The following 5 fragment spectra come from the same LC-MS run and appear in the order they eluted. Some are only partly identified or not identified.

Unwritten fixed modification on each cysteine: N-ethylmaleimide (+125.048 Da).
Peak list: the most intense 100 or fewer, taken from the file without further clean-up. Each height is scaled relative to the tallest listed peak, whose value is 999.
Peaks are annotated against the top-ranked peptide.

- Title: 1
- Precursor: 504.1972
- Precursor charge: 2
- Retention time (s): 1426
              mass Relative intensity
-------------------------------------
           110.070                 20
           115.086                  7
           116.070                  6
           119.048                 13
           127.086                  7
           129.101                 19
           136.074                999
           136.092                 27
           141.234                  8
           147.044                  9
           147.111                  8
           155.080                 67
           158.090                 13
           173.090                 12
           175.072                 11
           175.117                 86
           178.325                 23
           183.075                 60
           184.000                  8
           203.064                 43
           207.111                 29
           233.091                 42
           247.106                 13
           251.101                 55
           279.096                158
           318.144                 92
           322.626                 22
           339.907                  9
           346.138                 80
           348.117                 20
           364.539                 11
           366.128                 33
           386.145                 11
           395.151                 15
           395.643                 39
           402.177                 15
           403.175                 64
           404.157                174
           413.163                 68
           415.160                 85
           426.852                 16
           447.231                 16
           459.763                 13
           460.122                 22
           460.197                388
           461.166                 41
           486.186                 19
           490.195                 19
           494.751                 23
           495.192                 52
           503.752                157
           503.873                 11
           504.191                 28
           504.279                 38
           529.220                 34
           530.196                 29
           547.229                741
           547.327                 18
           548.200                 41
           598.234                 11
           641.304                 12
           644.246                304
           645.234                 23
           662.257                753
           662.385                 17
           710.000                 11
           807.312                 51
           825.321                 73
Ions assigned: 175.117 y1 +R | 403.175 y2 +C | 460.197 y3 +G | 547.229 y4 +S | 662.257 y5 +D | 825.321 y6 +Y | 413.163 y6^2 | 183.075 b2 +(pyro)-EA | 346.138 b3 +Y | 461.166 b4 +D | 548.200 b5 +S | 158.090 y1-17 | 386.145 y2-17 | 529.220 y4-18 | 644.246 y5-18 | 645.234 y5-17 | 322.626 y5-18^2 | 807.312 y6-18 | 404.157 y6-18^2 | 155.080 a2 | 318.144 a3 | 495.192 prec-18^2 | 175.072 internal DS-28 | 203.064 internal DS | 251.101 internal YD-28 | 279.096 internal YD | 348.117 internal YDS-18 | 366.128 internal YDS | 136.074 Y immonium
Peptide call: (pyro)-EAYDSGCR - 75%

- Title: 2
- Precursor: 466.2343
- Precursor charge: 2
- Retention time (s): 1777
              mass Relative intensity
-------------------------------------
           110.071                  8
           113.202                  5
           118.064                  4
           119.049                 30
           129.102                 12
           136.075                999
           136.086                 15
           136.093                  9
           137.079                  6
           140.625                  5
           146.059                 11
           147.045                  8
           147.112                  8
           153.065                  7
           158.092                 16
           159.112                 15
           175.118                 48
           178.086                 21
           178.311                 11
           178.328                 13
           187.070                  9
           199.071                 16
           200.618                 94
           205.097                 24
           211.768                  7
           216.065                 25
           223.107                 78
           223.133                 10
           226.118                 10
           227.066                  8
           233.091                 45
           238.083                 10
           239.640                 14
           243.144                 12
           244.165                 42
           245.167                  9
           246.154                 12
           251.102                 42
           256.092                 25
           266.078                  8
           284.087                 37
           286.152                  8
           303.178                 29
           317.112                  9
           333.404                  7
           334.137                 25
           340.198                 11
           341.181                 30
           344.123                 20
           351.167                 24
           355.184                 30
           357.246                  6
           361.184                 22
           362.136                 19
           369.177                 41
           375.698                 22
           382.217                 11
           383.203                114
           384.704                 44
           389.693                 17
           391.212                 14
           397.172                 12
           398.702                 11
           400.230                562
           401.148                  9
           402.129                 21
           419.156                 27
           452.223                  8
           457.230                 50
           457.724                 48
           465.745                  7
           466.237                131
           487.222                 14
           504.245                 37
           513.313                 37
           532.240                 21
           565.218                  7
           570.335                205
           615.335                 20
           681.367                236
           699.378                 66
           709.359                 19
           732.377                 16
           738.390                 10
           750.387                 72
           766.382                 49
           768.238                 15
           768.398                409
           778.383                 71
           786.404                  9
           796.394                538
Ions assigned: 175.118 y1 +R | 246.154 y2 +A | 303.178 y3 +G | 400.230 y4 +P | 200.618 y4^2 | 513.313 y5 +L | 570.335 y6 +G | 681.367 y7 +E(-h2o) | 768.398 y8 +S | 384.704 y8^2 | 251.102 b2 +YS | 362.136 b3 +E(-h2o) | 419.156 b4 +G | 532.240 b5 +L | 158.092 y1-17 | 286.152 y3-17 | 382.217 y4-18 | 383.203 y4-17 | 750.387 y8-18 | 375.698 y8-18^2 | 233.091 b2-18 | 344.123 b3-18 | 401.148 b4-18 | 223.107 a2 | 334.137 a3 | 504.245 a5 | 457.230 prec-18^2 | 457.724 prec-17^2 | 466.237 prec^2 | 199.071 internal SE(-h2o) | 226.118 internal PGA | 238.083 internal SE(-h2o)G-18 | 256.092 internal SE(-h2o)G | 369.177 internal SE(-h2o)GL | 136.075 Y immonium | 137.079 Y immonium M+1
Peptide call: YSE(-h2o)GLPGAR - 55%; or YS(-h2o)EGLPGAR - 35%
Positional isomers that this scan does not fully resolve.

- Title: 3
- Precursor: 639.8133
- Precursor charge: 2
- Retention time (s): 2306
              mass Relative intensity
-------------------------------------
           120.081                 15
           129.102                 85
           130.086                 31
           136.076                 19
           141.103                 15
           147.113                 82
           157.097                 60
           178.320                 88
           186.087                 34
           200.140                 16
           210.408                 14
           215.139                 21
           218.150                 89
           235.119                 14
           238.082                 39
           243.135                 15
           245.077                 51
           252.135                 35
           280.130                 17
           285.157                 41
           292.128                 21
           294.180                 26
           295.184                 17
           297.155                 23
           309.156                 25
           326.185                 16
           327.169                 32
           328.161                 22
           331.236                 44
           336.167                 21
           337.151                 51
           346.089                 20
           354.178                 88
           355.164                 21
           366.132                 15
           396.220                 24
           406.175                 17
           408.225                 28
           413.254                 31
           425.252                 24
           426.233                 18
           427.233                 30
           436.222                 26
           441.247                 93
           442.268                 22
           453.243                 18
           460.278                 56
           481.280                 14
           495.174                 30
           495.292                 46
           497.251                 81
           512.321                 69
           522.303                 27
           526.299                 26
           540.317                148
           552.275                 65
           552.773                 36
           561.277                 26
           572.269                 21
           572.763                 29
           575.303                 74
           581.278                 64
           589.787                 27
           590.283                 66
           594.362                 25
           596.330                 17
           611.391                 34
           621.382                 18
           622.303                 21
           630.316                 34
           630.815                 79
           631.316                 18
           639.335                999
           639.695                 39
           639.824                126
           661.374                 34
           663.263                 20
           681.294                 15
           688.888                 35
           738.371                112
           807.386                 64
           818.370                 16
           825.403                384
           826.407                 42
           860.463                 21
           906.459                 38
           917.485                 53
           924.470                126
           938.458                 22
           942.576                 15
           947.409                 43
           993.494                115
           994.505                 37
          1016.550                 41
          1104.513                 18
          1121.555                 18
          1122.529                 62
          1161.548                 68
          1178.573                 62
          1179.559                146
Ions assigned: 147.113 y1 +K | 218.150 y2 +A | 331.236 y3 +I | 460.278 y4 +E | 575.303 y5 +D | 738.371 y6 +Y | 825.403 y7 +S | 924.470 y8 +V | 1122.529 y10 +Q(-nh3)S | 1179.559 y11 +G | 590.283 y11^2 | 157.097 b2 +VG | 355.164 b4 +Q(-nh3)S | 130.086 y1-17 | 200.140 y2-18 | 442.268 y4-18 | 807.386 y7-18 | 906.459 y8-18 | 993.494 y9-18 | 497.251 y9-18^2 | 1104.513 y10-18 | 1161.548 y11-18 | 581.278 y11-18^2 | 337.151 b4-18 | 436.222 b5-18 | 129.102 a2 | 327.169 a4 | 630.815 prec-18^2 | 215.139 internal EI-28 | 243.135 internal EI | 245.077 internal DE | 366.132 internal SYD | 495.174 internal SYDE | 136.076 Y immonium | 631.316 prec-18^2 M+1 | 826.407 y7 M+1 | 994.505 y9-18 M+1
Peptide call: VGQ(-nh3)SVSYDEIAK - 60%

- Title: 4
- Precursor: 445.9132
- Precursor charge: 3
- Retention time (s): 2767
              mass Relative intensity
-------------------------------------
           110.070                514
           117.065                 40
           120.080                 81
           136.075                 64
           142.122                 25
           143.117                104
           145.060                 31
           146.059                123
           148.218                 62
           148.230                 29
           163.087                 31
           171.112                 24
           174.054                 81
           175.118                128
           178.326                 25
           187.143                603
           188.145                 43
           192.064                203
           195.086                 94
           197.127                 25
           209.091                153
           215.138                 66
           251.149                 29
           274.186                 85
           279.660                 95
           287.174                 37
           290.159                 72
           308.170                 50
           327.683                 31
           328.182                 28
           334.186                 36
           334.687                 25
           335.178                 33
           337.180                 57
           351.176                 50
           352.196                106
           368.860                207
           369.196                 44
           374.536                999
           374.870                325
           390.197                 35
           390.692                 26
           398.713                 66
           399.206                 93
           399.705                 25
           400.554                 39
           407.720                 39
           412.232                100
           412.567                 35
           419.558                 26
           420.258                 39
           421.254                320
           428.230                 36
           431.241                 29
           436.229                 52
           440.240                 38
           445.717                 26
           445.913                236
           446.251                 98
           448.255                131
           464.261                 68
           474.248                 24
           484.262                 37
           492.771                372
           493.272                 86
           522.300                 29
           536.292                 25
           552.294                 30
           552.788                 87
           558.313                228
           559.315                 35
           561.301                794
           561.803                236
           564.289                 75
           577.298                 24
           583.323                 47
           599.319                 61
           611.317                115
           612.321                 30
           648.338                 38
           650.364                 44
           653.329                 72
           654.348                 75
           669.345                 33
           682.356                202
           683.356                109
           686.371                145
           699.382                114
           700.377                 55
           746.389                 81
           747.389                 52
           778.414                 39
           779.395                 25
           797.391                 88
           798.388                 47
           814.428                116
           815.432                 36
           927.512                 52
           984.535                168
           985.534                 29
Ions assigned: 175.118 y1 +R | 274.186 y2 +V | 421.254 y3 +F | 558.313 y4 +H | 279.660 y4^2 | 686.371 y5 +Q | 814.428 y6 +Q | 407.720 y6^2 | 927.512 y7 +L | 464.261 y7^2 | 984.535 y8 +G | 492.771 y8^2 | 561.301 y9^2 +H | 374.536 y9^3 | 412.232 y10^3 +L | 215.138 b2 +TL | 352.196 b3 +H | 522.300 b5 +GL | 650.364 b6 +Q | 778.414 b7 +Q | 669.345 y5-17 | 335.178 y5-17^2 | 399.206 y6-17^2 | 484.262 y8-17^2 | 552.788 y9-17^2 | 197.127 b2-18 | 334.186 b3-18 | 187.143 a2 | 440.240 prec-17^3 | 445.913 prec^3 | 143.117 internal GL-28 | 171.112 internal GL | 195.086 internal HG | 251.149 internal LH | 308.170 internal LHG | 436.229 internal HGLQ | 110.070 H immonium | 120.080 F immonium | 188.145 a2 M+1 | 374.870 y9^3 M+1 | 399.705 y6-17^2 M+1 | 412.567 y10^3 M+1 | 446.251 prec^3 M+1 | 493.272 y8^2 M+1 | 559.315 y4 M+1 | 561.803 y9^2 M+1 | 815.432 y6 M+1 | 985.534 y8 M+1
Peptide call: TLHGLQQHFVR - 99%
Modified residues: none
Calculated mass: 1334.7208 Da
Cleavages seen: 10 of 10
Specificity: one end was not made by the enzyme

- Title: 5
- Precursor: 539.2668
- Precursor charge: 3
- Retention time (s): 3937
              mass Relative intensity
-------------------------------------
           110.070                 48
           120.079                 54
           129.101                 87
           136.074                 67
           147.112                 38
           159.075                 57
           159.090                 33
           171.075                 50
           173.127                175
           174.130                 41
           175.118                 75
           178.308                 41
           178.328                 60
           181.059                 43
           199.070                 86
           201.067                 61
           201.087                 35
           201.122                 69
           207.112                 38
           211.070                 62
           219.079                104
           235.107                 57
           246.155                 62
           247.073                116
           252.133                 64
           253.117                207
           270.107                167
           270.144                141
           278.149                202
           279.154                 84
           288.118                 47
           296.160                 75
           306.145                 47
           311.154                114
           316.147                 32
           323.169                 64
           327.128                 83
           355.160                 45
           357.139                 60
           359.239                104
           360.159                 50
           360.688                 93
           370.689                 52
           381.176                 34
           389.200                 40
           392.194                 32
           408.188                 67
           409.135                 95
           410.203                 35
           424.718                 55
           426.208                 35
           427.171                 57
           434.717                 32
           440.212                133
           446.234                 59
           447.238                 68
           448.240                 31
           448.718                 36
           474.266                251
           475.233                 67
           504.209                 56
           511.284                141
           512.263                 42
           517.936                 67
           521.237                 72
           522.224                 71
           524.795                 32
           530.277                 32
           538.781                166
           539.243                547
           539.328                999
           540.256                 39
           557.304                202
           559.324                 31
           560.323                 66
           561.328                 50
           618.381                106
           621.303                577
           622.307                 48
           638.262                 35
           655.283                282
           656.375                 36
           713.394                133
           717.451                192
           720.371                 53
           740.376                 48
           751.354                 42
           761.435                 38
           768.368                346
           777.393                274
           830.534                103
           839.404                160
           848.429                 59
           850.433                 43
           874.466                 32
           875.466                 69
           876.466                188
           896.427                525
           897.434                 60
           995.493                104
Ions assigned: 175.118 y1 +R | 246.155 y2 +A | 359.239 y3 +L | 474.266 y4 +D | 621.303 y5 +M(ox) | 311.154 y5^2 | 720.371 y6 +V | 360.688 y6^2 | 777.393 y7 +G | 389.200 y7^2 | 848.429 y8 +A | 424.718 y8^2 | 427.171 b3 +W(diox)AH | 655.283 b5 +LD | 768.368 b6 +I | 839.404 b7 +A | 896.427 b8 +G | 448.718 b8^2 | 995.493 b9 +V | 557.304 y5-64 | 279.154 y5-64^2 | 656.375 y6-64 | 713.394 y7-64 | 740.376 a6 | 517.936 prec-64^3 | 110.070 H immonium | 159.090 W immonium | 622.307 y5 M+1 | 897.434 b8 M+1
Peptide call: W(diox)AHLDIAGVM(ox)DLAR - 90%
Modified residues: dioxidation on W1 and oxidation on M10
Calculated mass: 1614.7824 Da
Cleavages seen: 10 of 13

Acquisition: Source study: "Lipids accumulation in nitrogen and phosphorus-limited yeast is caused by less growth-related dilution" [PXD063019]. The study covers Yarrowia lipolytica and Rhodotorula toruloides. Experimental condition: strain: IFO0880; material: cells; method: label-free data-dependent acquisition, Orbitrap Fusion Lumos. Protease used: trypsin. Method used for fragmentation: HCD.